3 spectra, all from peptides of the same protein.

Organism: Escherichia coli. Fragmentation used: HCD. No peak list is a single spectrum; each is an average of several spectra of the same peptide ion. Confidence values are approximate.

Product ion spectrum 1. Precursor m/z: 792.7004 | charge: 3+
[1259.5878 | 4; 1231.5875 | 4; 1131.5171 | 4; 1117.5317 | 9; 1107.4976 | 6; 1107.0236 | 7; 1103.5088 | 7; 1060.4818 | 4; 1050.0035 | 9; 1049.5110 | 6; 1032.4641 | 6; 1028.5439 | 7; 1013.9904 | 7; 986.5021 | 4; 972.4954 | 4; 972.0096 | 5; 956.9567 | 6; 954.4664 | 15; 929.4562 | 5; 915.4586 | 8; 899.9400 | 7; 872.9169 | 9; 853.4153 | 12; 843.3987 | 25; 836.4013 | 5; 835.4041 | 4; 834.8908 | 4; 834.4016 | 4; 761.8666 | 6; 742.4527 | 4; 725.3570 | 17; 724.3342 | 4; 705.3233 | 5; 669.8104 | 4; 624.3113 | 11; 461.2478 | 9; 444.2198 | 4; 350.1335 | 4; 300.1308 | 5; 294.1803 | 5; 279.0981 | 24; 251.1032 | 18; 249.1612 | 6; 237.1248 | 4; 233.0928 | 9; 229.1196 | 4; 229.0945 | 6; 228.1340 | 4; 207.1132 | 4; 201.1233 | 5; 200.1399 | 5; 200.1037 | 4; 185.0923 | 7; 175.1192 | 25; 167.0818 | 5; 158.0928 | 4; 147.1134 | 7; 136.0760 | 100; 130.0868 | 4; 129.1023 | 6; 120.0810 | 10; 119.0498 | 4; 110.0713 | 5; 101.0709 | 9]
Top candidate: YDANNIYLAAQYTQTYNATR + a sodium ion in place of a proton (+21.982 Da) (site open)
Reliability: very high
Peak annotations:
| m/z | ion |
|---|---|
| 185.0923 | y3^2 |
| 669.8104 | y11^2 |
| 705.3233 | y12^2 |
| 761.8666 | y13^2 |
| 843.3987 | y14^2 |
| 899.9400 | y15^2 |
| 956.9567 | y16^2 |
| 1013.9904 | y17^2 |
| 1049.5110 | y18^2 |
| 1107.0236 | y19^2 |
| 279.0981 | b2 |
| 350.1335 | b3 |
| 834.4016 | y14-18^2 |
| 834.8908 | y14-17^2 |
| 251.1032 | a2 |
| 200.1037 | int AQ |
| 200.1399 | int NI-28 |
| 228.1340 | int NI |
| 229.0945 | int NN |
| 300.1308 | int ANN |
| 101.0709 | imm Q |
| 136.0760 | imm Y |
| 835.4041 | y14-17^2 M+1 |
| 1050.0035 | y18^2 M+1 |

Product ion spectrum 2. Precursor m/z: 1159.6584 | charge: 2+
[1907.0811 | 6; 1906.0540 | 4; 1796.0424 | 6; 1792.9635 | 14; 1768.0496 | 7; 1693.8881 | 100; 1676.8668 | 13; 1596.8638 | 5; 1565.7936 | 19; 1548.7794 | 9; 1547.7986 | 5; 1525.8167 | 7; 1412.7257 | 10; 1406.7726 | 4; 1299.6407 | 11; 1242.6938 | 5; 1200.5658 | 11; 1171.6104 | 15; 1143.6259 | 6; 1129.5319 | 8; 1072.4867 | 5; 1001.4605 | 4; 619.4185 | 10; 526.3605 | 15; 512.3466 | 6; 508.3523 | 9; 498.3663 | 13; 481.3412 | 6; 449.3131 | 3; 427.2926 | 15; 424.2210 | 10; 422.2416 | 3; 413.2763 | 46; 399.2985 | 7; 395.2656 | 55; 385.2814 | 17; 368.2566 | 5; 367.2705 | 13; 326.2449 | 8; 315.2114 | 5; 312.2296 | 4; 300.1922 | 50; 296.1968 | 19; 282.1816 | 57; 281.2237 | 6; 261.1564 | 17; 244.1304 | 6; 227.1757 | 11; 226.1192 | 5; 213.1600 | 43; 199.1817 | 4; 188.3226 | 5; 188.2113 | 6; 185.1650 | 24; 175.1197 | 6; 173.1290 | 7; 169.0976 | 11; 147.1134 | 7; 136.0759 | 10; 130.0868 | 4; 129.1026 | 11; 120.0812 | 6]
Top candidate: VLSLLVPALLVAGAANAAEVYNK with a sodium ion in place of a proton (+21.982 Da) (unlocalised)
Reliability: very high
Peak annotations:
| m/z | ion |
|---|---|
| 147.1134 | y1 |
| 261.1564 | y2 |
| 424.2210 | y3 |
| 1001.4605 | y9 |
| 1129.5319 | y11 |
| 1200.5658 | y12 |
| 1299.6407 | y13 |
| 1412.7257 | y14 |
| 1525.8167 | y15 |
| 1596.8638 | y16 |
| 1693.8881 | y17 |
| 1792.9635 | y18 |
| 1906.0540 | y19 |
| 213.1600 | b2 |
| 300.1922 | b3 |
| 413.2763 | b4 |
| 526.3605 | b5 |
| 1796.0424 | b19 |
| 129.1026 | y1-18 |
| 130.0868 | y1-17 |
| 244.1304 | y2-17 |
| 1676.8668 | y17-17 |
| 282.1816 | b3-18 |
| 395.2656 | b4-18 |
| 508.3523 | b5-18 |
| 185.1650 | a2 |
| 385.2814 | a4 |
| 498.3663 | a5 |
| 1768.0496 | a19 |
| 169.0976 | int PA |
| 199.1817 | int LL-28 |
| 227.1757 | int LL |
| 326.2449 | int LLV |
| 427.2926 | int LSLL |
| 136.0759 | imm Y |
| 1907.0811 | y19 M+1 |

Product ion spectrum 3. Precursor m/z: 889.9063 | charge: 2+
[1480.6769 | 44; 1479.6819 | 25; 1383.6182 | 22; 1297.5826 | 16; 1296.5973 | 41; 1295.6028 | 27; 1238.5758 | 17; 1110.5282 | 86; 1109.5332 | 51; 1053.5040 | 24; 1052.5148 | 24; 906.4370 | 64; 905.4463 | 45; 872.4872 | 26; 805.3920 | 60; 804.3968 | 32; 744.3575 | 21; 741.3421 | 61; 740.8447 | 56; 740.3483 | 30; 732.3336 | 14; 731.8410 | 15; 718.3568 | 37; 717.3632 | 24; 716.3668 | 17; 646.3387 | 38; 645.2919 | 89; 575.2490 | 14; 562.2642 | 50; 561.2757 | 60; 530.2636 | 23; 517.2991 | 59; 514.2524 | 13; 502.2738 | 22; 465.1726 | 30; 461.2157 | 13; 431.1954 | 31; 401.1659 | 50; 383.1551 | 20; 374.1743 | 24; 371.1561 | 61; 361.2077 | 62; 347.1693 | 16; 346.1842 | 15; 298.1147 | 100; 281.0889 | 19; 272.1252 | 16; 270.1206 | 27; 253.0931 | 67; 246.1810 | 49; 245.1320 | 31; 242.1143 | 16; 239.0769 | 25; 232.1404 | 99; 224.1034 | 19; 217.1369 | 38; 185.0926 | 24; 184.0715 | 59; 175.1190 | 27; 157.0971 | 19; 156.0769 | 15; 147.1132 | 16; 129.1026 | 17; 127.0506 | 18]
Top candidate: NGN(me)PSGEGFTSGVTNNGR
Reliability: very high
Peak annotations:
| m/z | ion |
|---|---|
| 175.1190 | y1 |
| 232.1404 | y2 |
| 346.1842 | y3 |
| 561.2757 | y5 |
| 717.3632 | y7 |
| 804.3968 | y8 |
| 905.4463 | y9 |
| 1052.5148 | y10 |
| 1109.5332 | y11 |
| 1238.5758 | y12 |
| 1295.6028 | y13 |
| 1479.6819 | y15 |
| 740.3483 | y15^2 |
| 224.1034 | int PSG-18 |
| 242.1143 | int PSG |
| 371.1561 | int PSGE |
| 575.2490 | int PSGEGF |
| 1053.5040 | y10 M+1 |
| 1296.5973 | y13 M+1 |
| 1297.5826 | y13 M+2 |
| 1480.6769 | y15 M+1 |

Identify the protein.
Outer membrane porin C (ompC, P06996).

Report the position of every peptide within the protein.
VLSLLVPALLVAGAANAAEVYNK (5-27), NGNPSGEGFTSGVTNNGR (174-191), YDANNIYLAAQYTQTYNATR (248-267).

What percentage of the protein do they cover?
Of 367 residues, they cover 61 (17%).